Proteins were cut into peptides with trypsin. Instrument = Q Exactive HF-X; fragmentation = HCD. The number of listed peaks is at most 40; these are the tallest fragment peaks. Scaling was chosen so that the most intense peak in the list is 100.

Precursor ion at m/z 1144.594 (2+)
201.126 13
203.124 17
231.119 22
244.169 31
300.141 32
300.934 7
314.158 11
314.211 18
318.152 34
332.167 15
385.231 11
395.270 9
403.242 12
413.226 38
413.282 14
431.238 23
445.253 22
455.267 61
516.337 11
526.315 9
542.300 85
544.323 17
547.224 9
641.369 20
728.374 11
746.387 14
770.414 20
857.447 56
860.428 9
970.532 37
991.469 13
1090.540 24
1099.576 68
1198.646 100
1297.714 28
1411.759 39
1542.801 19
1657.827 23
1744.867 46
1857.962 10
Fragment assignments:
| m/z | ion |
|---|---|
| 201.13 | int. SL |
| 203.12 | a2 |
| 231.12 | b2 |
| 244.17 | y2 |
| 300.14 | b3-H2O |
| 314.16 | int. MSL-H2O |
| 314.21 | int. SLL |
| 318.15 | b3 |
| 332.17 | int. MSL |
| 403.24 | a4 |
| 413.23 | b4-H2O |
| 431.24 | b4 |
| 445.25 | int. MSLL |
| 455.27 | y4 |
| 526.32 | b5-H2O |
| 542.30 | y5 |
| 544.32 | b5 |
| 641.37 | y6 |
| 728.37 | b7-H2O |
| 746.39 | b7 |
| 770.41 | y7 |
| 857.45 | y8 |
| 970.53 | y9 |
| 991.47 | b9 |
| 1090.54 | b10 |
| 1099.58 | y10 |
| 1198.65 | y11 |
| 1297.71 | y12 |
| 1411.76 | y13 |
| 1542.80 | y14 |
| 1657.83 | y15 |
| 1744.87 | y16 |
| 1857.96 | y17 |
Leading candidate: VMSLLSDMNVVELSEVSPNPK, probability 99%
Modified residues: none
Formula: C98H166N24O34S2
Bonds covered: 17 of 20